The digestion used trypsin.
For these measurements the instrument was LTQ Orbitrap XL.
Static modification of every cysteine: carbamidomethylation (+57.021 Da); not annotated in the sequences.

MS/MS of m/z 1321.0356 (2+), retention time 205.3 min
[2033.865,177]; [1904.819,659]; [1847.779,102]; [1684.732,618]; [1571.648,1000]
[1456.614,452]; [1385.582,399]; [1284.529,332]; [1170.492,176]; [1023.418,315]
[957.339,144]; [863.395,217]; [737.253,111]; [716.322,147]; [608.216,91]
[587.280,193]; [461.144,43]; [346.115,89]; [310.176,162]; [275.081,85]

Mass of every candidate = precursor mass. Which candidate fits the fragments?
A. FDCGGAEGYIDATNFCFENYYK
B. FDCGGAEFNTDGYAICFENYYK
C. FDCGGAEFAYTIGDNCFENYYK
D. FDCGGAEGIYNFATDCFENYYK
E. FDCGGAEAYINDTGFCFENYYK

The answer is FDCGGAEGYIDATNFCFENYYK, option A.

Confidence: very high, 99%
Fragment annotation:
y12: 1571.648
y15: 1904.819
y13: 1684.732
y11: 1456.614
y10: 1385.582
y9: 1284.529
y7: 1023.418
y6: 863.395
y4: 587.280
y16: 2033.865
y8: 1170.492
y2: 310.176
y5: 716.322
b9: 957.339
b7: 737.253
y14: 1847.779
b6: 608.216
int CGGA: 346.115
int CGG: 275.081